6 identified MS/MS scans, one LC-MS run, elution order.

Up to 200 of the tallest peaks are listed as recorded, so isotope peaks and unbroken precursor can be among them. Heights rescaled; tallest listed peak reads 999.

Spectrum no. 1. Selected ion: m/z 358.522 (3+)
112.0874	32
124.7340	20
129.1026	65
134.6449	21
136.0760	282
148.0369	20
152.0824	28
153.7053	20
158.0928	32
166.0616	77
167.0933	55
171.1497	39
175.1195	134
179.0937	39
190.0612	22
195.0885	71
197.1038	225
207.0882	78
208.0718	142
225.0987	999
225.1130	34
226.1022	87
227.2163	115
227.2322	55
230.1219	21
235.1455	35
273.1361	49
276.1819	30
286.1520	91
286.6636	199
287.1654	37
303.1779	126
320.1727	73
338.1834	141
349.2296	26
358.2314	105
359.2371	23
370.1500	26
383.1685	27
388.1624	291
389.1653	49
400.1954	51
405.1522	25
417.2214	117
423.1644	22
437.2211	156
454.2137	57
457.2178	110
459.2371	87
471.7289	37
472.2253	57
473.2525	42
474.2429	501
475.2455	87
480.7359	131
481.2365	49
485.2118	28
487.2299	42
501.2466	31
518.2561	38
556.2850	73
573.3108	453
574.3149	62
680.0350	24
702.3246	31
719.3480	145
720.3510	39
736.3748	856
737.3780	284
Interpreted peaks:
- 175.1195: y1
- 303.1779: y2
- 417.2214: y3
- 474.2429: y4
- 573.3108: y5
- 736.3748: y6
- 437.2211: y7++
- 480.7359: y8++
- 338.1834: b3
- 501.2466: b4
- 158.0928: y1-NH3
- 286.1520: y2-NH3
- 400.1954: y3-NH3
- 457.2178: y4-NH3
- 556.2850: y5-NH3
- 719.3480: y6-NH3
- 471.7289: y8-H2O++
- 472.2253: y8-NH3++
- 320.1727: b3-H2O
- 473.2525: a4
- 197.1038: internal SH-CO
- 207.0882: internal SH-H2O
- 225.0987: internal SH
- 370.1500: internal SHY-H2O
- 388.1624: internal SHY
- 487.2299: internal SHYV
- 112.0874: immonium R-NH3
- 136.0760: immonium Y
- 226.1022: internal SH isotope
- 389.1653: internal SHY isotope
- 475.2455: y4 isotope
- 481.2365: y8++ isotope
- 574.3149: y5 isotope
- 720.3510: y6-NH3 isotope
- 737.3780: y6 isotope
Likeliest peptide: ISHYVGNQR - confident
Elemental formula: C46H72N16O14
Organism: Danio rerio

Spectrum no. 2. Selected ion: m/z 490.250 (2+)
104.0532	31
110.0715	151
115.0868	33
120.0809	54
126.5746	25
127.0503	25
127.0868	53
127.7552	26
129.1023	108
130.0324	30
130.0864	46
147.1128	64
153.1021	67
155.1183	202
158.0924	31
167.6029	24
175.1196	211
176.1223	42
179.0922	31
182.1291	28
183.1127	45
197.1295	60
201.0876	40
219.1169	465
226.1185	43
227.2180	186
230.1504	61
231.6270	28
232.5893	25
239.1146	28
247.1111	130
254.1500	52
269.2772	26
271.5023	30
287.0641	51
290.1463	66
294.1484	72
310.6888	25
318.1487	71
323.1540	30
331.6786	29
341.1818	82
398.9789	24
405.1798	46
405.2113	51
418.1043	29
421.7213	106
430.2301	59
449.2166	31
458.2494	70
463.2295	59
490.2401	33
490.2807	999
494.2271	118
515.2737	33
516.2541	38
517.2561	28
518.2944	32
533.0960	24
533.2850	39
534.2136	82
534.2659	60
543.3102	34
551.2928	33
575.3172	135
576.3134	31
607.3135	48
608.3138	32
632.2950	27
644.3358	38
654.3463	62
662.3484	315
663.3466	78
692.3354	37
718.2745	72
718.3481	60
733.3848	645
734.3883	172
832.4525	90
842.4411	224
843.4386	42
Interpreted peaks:
- 175.1196: y1
- 405.2113: y3
- 518.2944: y4
- 575.3172: y5
- 662.3484: y6
- 331.6786: y6++
- 733.3848: y7
- 832.4525: y8
- 247.1111: b2
- 318.1487: b3
- 405.1798: b4
- 158.0924: y1-NH3
- 644.3358: y6-H2O
- 183.1127: b2-CH4SO
- 254.1500: b3-CH4SO
- 341.1818: b4-CH4SO
- 219.1169: a2
- 458.2494: prec-CH4SO++
- 104.0532: immonium M
- 176.1223: y1 isotope
- 663.3466: y6 isotope
- 734.3883: y7 isotope
Likeliest peptide: M(+15.99)VASGLTER - confident
Elemental formula: C39H70N12O15S
Organism: Danio rerio

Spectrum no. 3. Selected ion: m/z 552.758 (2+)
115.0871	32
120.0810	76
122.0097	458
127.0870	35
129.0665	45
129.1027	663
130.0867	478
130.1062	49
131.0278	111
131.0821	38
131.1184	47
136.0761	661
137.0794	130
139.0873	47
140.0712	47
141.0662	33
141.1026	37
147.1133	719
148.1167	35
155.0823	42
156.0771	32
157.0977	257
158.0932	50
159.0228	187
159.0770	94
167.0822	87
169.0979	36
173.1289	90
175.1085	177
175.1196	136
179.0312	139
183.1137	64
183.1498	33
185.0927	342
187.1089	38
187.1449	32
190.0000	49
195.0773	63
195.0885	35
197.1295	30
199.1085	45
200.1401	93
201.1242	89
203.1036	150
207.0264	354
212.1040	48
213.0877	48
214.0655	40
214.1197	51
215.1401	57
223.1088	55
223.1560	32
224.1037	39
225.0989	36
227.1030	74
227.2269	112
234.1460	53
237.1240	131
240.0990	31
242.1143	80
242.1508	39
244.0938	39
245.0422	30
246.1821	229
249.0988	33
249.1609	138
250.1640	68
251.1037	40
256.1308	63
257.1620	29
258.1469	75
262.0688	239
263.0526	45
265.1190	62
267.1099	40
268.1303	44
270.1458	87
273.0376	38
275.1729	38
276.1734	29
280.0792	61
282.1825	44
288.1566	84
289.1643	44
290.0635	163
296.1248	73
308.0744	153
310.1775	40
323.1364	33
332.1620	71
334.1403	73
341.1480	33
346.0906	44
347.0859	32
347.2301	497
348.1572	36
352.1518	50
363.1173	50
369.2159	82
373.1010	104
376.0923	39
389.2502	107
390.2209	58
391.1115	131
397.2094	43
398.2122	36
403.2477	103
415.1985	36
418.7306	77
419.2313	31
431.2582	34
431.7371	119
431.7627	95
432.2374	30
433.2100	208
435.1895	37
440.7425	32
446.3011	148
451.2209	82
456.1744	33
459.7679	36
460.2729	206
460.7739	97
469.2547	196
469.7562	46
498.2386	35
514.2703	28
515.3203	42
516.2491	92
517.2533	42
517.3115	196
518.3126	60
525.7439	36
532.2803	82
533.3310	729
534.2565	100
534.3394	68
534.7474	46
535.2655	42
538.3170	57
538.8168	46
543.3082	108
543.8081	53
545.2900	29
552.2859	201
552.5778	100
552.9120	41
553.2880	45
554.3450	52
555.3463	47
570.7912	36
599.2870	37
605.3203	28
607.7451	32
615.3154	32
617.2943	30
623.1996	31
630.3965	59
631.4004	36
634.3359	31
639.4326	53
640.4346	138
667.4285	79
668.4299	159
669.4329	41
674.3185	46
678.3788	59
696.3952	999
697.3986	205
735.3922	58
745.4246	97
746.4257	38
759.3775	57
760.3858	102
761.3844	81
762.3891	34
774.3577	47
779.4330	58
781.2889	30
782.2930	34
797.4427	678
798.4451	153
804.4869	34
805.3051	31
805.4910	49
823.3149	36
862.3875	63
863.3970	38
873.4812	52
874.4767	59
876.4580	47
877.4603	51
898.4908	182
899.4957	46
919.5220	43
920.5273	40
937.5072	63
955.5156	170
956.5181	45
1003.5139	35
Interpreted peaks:
- 147.1133: y1
- 246.1821: y2
- 347.2301: y3
- 446.3011: y4
- 533.3310: y5
- 696.3952: y6
- 797.4427: y7
- 898.4908: y8
- 955.5156: y9
- 207.0264: b2
- 308.0744: b3
- 129.1027: y1-H2O
- 130.0867: y1-NH3
- 515.3203: y5-H2O
- 678.3788: y6-H2O
- 779.4330: y7-H2O
- 390.2209: y7-H2O++
- 440.7425: y8-H2O++
- 937.5072: y9-H2O
- 469.2547: y9-H2O++
- 290.0635: b3-H2O
- 391.1115: b4-H2O
- 122.0097: a1
- 179.0312: a2
- 280.0792: a3
- 131.0821: internal GT-CO
- 141.0662: internal GT-H2O
- 159.0770: internal GT
- 169.0979: internal SV-H2O
- 173.1289: internal VT-CO
- 175.1085: internal TT-CO
- 183.1137: internal VT-H2O
- 185.0927: internal TT-H2O
- 187.1089: internal SV
- 201.1242: internal VT
- 203.1036: internal TT
- 223.1088: internal YS-CO
- 237.1240: internal TY-CO
- 251.1037: internal YS
- 265.1190: internal TY
- 270.1458: internal SVT-H2O
- 288.1566: internal SVT
- 334.1403: internal TYS-H2O
- 352.1518: internal TYS
- 451.2209: internal TYSV
- 136.0761: immonium Y
- 130.1062: y1-H2O isotope
- 137.0794: immonium Y isotope
- 148.1167: y1 isotope
- 469.7562: y9-H2O++ isotope
- 534.3394: y5 isotope
- 697.3986: y6 isotope
- 798.4451: y7 isotope
- 899.4957: y8 isotope
- 956.5181: y9 isotope
Likeliest peptide: C[+45.9877]GTTYSVTVK - probable

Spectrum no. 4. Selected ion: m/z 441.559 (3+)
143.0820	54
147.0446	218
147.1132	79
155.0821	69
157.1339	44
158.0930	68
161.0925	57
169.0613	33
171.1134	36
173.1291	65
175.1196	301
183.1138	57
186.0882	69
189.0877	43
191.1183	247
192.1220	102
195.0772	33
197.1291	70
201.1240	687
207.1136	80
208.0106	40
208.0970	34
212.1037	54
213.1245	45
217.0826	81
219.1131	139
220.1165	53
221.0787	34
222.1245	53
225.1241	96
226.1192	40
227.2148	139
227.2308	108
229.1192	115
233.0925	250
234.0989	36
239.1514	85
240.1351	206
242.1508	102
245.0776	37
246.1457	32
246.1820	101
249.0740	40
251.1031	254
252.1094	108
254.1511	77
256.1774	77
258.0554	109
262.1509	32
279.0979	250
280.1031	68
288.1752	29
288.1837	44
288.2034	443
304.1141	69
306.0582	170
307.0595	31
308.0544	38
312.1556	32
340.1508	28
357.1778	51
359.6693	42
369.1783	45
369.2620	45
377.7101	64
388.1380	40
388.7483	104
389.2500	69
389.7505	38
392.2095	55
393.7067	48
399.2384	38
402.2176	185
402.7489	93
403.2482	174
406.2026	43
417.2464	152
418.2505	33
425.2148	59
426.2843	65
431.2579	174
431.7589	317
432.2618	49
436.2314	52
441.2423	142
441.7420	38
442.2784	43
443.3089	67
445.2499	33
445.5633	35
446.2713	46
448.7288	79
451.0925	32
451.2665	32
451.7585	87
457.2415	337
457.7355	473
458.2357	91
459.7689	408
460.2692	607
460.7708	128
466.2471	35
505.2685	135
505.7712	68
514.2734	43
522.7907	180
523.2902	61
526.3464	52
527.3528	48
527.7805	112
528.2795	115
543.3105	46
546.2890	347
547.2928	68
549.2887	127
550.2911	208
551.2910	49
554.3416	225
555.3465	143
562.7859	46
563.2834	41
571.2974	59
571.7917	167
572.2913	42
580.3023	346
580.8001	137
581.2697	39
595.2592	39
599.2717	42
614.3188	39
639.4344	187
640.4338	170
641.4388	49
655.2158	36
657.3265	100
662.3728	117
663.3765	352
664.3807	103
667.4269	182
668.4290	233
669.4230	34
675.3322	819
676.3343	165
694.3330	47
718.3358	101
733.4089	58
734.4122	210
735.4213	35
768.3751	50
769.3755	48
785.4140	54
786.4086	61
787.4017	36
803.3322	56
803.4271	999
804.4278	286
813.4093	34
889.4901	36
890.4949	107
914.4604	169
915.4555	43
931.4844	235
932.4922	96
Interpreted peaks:
- 175.1196: y1
- 288.2034: y2
- 417.2464: y3
- 546.2890: y4
- 675.3322: y5
- 803.4271: y6
- 402.2176: y6++
- 931.4844: y7
- 466.2471: y7++
- 522.7907: y8++
- 580.3023: y9++
- 279.0979: b2
- 158.0930: y1-NH3
- 399.2384: y3-H2O
- 528.2795: y4-H2O
- 657.3265: y5-H2O
- 785.4140: y6-H2O
- 393.7067: y6-NH3++
- 914.4604: y7-NH3
- 457.2415: y7-H2O++
- 457.7355: y7-NH3++
- 514.2734: y8-NH3++
- 571.2974: y9-H2O++
- 571.7917: y9-NH3++
- 251.1031: a2
- 357.1778: internal DLQ
- 388.1380: internal EEE
- 252.1094: a2 isotope
- 280.1031: b2 isotope
- 418.2505: y3 isotope
- 458.2357: y7-NH3++ isotope
- 523.2902: y8++ isotope
- 547.2928: y4 isotope
- 572.2913: y9-NH3++ isotope
- 580.8001: y9++ isotope
- 676.3343: y5 isotope
- 804.4278: y6 isotope
- 915.4555: y7-NH3 isotope
- 932.4922: y7 isotope
Likeliest peptide: YDLQKEEELR - confident
Elemental formula: C57H91N15O21
Organism: Danio rerio

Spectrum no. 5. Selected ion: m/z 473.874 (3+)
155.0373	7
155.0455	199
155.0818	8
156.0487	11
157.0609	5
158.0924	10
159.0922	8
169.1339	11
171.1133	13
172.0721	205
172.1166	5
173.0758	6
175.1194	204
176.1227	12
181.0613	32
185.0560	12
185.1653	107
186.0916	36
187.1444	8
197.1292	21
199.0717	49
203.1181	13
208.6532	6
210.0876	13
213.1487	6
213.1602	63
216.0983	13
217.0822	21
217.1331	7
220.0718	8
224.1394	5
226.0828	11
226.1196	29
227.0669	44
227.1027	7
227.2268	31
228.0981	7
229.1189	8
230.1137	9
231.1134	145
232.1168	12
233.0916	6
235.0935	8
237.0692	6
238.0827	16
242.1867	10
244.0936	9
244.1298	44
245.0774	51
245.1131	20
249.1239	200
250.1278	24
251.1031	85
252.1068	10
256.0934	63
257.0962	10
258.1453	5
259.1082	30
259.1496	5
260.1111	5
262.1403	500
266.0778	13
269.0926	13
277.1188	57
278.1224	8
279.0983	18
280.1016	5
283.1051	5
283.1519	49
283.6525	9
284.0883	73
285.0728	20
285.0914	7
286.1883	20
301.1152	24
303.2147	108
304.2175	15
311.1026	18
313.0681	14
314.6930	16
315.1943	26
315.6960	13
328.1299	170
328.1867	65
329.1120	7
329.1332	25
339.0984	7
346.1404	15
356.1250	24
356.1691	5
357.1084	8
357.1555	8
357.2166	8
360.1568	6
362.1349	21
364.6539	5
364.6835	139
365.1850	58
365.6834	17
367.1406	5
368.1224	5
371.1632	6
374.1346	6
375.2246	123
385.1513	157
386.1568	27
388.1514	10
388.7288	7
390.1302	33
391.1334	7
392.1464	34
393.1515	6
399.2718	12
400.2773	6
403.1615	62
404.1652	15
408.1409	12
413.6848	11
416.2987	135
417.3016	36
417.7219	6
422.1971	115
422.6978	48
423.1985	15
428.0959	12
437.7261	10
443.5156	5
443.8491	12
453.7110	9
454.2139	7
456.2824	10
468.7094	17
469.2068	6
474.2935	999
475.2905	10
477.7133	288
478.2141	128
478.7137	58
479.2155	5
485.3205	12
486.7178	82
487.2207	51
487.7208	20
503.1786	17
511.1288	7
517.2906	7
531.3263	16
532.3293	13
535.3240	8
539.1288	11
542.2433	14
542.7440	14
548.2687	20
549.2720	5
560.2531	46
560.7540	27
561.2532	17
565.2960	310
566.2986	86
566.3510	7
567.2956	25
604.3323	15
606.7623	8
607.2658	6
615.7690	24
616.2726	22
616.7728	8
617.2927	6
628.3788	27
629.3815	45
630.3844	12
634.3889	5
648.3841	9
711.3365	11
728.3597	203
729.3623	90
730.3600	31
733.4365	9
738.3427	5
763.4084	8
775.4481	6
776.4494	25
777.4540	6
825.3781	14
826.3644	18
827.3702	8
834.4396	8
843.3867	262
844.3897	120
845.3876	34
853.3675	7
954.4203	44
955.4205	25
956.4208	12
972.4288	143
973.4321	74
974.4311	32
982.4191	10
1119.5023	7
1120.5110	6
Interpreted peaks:
- 175.1194: y1
- 303.2147: y2
- 416.2987: y3
- 208.6532: y3++
- 565.2960: y4
- 283.1519: y4++
- 728.3597: y5
- 364.6835: y5++
- 843.3867: y6
- 422.1971: y6++
- 972.4288: y7
- 486.7178: y7++
- 1119.5023: y8
- 560.2531: y8++
- 172.0721: b2
- 301.1152: b3
- 158.0924: y1-NH3
- 286.1883: y2-NH3
- 399.2718: y3-NH3
- 548.2687: y4-NH3
- 711.3365: y5-NH3
- 356.1691: y5-NH3++
- 825.3781: y6-H2O
- 826.3644: y6-NH3
- 413.6848: y6-NH3++
- 954.4203: y7-H2O
- 477.7133: y7-H2O++
- 615.7690: y9-H2O++
- 155.0455: b2-NH3
- 283.1051: b3-H2O
- 284.0883: b3-NH3
- 216.0983: internal NE-CO
- 217.0822: internal ED-CO
- 226.0828: internal NE-H2O
- 227.0669: internal ED-H2O
- 242.1867: internal LK
- 244.0936: internal NE
- 245.0774: internal ED
- 249.1239: internal EF-CO
- 251.1031: internal DY-CO
- 259.1082: internal EF-H2O
- 277.1188: internal EF
- 279.0983: internal DY
- 285.0728: internal YC[+45.9877]-CO
- 313.0681: internal YC[+45.9877]
- 374.1346: internal FED-H2O
- 390.1302: internal EDY-H2O
- 392.1464: internal FED
- 408.1409: internal EDY
- 428.0959: internal DYC[+45.9877]
- 156.0487: b2-NH3 isotope
- 173.0758: b2 isotope
- 176.1227: y1 isotope
- 250.1278: internal EF-CO isotope
- 252.1068: internal DY-CO isotope
- 260.1111: internal EF-H2O isotope
- 278.1224: internal EF isotope
- 280.1016: internal DY isotope
- 283.6525: y4++ isotope
- 285.0914: b3-NH3 isotope
- 304.2175: y2 isotope
- 365.1850: y5++ isotope
- 365.6834: y5++ 2nd isotope
- 391.1334: internal EDY-H2O isotope
- 393.1515: internal FED isotope
- 400.2773: y3-NH3 isotope
- 417.3016: y3 isotope
- 422.6978: y6++ isotope
- 423.1985: y6++ 2nd isotope
- 478.2141: y7-H2O++ isotope
- 478.7137: y7-H2O++ 2nd isotope
- 479.2155: y7-H2O++ 3rd isotope
- 487.2207: y7++ isotope
- 487.7208: y7++ 2nd isotope
- 549.2720: y4-NH3 isotope
- 560.7540: y8++ isotope
- 561.2532: y8++ 2nd isotope
- 566.2986: y4 isotope
- 616.2726: y9-H2O++ isotope
- 616.7728: y9-H2O++ 2nd isotope
- 729.3623: y5 isotope
- 730.3600: y5 2nd isotope
- 827.3702: y6-NH3 isotope
- 844.3897: y6 isotope
- 845.3876: y6 2nd isotope
- 955.4205: y7-H2O isotope
- 956.4208: y7-H2O 2nd isotope
- 973.4321: y7 isotope
- 974.4311: y7 2nd isotope
- 1120.5110: y8 isotope
Likeliest peptide: GNEFEDYC[+45.9877]LKR - probable

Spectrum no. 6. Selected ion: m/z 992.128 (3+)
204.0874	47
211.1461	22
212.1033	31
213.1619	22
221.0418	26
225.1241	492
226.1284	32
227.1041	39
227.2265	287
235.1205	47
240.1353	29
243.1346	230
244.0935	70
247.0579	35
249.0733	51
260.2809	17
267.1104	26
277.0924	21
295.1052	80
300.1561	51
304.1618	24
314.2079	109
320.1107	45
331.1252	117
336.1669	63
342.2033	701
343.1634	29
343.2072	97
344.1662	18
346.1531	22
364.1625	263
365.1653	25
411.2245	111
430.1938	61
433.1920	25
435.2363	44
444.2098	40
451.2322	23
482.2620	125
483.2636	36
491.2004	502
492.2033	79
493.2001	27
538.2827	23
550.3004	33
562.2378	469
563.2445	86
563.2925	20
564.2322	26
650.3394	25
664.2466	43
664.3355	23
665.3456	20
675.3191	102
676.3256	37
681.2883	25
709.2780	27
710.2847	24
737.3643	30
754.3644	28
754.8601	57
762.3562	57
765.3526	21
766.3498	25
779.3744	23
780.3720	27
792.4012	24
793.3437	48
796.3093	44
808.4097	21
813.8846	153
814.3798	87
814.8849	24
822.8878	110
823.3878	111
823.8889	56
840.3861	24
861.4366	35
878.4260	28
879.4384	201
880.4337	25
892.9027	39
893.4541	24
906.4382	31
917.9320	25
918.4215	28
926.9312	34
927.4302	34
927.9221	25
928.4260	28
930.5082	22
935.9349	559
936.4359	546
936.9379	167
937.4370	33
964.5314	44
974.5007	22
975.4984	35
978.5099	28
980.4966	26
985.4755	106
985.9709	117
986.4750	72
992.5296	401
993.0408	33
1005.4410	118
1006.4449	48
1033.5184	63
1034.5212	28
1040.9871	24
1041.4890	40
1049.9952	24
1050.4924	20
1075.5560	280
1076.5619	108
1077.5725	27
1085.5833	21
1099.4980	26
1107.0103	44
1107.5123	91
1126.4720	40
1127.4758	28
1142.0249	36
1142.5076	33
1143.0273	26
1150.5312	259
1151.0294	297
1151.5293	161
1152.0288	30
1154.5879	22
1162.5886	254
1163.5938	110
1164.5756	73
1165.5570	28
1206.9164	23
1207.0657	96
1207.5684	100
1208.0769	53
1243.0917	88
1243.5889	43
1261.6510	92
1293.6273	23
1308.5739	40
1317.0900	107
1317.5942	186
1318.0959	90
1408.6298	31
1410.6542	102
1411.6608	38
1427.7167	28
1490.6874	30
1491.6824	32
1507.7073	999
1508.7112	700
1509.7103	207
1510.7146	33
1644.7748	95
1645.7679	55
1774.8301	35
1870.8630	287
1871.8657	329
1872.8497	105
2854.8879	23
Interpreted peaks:
- 304.1618: y2
- 451.2322: y3
- 550.3004: y4
- 792.4012: y6
- 879.4384: y7
- 978.5099: y8
- 1075.5560: y9
- 538.2827: y9++
- 1162.5886: y10
- 1261.6510: y11
- 1410.6542: y12
- 1507.7073: y13
- 754.3644: y13++
- 1644.7748: y14
- 822.8878: y14++
- 1870.8630: y16
- 935.9349: y16++
- 985.4755: y17++
- 1049.9952: y18++
- 1107.0103: y19++
- 1150.5312: y20++
- 1207.0657: y21++
- 1317.0900: y23++
- 243.1346: b2
- 342.2033: b3
- 491.2004: b4
- 562.2378: b5
- 675.3191: b6
- 762.3562: b7
- 1005.4410: b9
- 1490.6874: y13-NH3
- 813.8846: y14-H2O++
- 926.9312: y16-H2O++
- 1040.9871: y18-H2O++
- 1142.0249: y20-NH3++
- 1308.5739: y23-NH3++
- 225.1241: b2-H2O
- 314.2079: a3
- 213.1619: internal LV
- 221.0418: internal C[+45.9877]A
- 227.1041: internal PE
- 235.1205: internal HP
- 244.0935: internal NE
- 247.0579: internal PC[+45.9877]
- 249.0733: internal VC[+45.9877]
- 267.1104: internal EH
- 320.1107: internal VC[+45.9877]A
- 331.1252: internal SNE
- 343.1634: internal NEV
- 346.1531: internal PEH-H2O
- 364.1625: internal PEH
- 430.1938: internal SNEV
- 433.1920: internal LVC[+45.9877]A
- 444.2098: internal ISNE
- 709.2780: internal PEHPC[+45.9877]V
- 226.1284: b2-H2O isotope
- 343.2072: b3 isotope
- 365.1653: internal PEH isotope
- 492.2033: b4 isotope
- 563.2445: b5 isotope
- 676.3256: b6 isotope
- 710.2847: internal PEHPC[+45.9877]V isotope
- 814.3798: y14-H2O++ isotope
- 814.8849: y14-H2O++ 2nd isotope
- 823.3878: y14++ isotope
- 823.8889: y14++ 2nd isotope
- 880.4337: y7 isotope
- 927.4302: y16-H2O++ isotope
- 936.4359: y16++ isotope
- 936.9379: y16++ 2nd isotope
- 937.4370: y16++ 3rd isotope
- 985.9709: y17++ isotope
- 986.4750: y17++ 2nd isotope
- 1006.4449: b9 isotope
- 1041.4890: y18-H2O++ isotope
- 1050.4924: y18++ isotope
- 1076.5619: y9 isotope
- 1077.5725: y9 2nd isotope
- 1107.5123: y19++ isotope
- 1151.0294: y20++ isotope
- 1151.5293: y20++ 2nd isotope
- 1152.0288: y20++ 3rd isotope
- 1163.5938: y10 isotope
- 1207.5684: y21++ isotope
- 1208.0769: y21++ 2nd isotope
- 1317.5942: y23++ isotope
- 1318.0959: y23++ 2nd isotope
- 1411.6608: y12 isotope
- 1491.6824: y13-NH3 isotope
- 1508.7112: y13 isotope
- 1509.7103: y13 2nd isotope
- 1510.7146: y13 3rd isotope
- 1645.7679: y14 isotope
- 1871.8657: y16 isotope
Likeliest peptide: [+42.0106]-SLVC[+45.9877]AISNEVPEHPC[+45.9877]VSPVSNQVFER - probable
Organism: Danio rerio

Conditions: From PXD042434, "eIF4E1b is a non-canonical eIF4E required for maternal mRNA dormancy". Taxonomy: Danio rerio. Anti-GFP agarose immunoprecipitation from oocyte or embryo lysates, on-bead tryptic digestion; nanoLC (PepMap C18, 120 min gradient) on Orbitrap Exploris 480 or Orbitrap Eclipse with FAIMS, data-dependent acquisition. enzyme=trypsin. The fragments were produced by HCD.